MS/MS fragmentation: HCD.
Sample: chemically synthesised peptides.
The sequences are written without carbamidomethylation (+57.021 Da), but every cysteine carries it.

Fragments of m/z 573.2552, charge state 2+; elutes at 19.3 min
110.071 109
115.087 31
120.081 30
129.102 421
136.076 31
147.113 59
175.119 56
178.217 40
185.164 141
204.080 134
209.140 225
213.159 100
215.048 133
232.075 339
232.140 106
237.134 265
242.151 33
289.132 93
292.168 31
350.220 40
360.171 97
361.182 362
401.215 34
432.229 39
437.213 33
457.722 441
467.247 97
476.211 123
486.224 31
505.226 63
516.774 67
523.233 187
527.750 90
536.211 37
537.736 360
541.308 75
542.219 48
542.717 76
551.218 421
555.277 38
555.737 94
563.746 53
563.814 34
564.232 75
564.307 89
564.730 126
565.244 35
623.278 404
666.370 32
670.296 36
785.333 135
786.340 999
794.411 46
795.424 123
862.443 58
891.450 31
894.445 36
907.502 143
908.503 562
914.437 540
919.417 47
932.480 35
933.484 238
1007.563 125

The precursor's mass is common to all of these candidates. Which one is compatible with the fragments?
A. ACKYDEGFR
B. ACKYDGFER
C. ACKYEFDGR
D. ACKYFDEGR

The peptide is ACKYFDEGR (D).

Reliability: high
Peak identities:
175.119: y1
232.140: y2
361.182: y3
476.211: y4
623.278: y5
786.340: y6
914.437: y7
457.722: y7++
537.736: y8++
232.075: b2
360.171: b3
523.233: b4
670.296: b5
785.333: b6
505.226: b4-H2O
204.080: a2
289.132: int(CK)
120.081: F immonium
136.076: Y immonium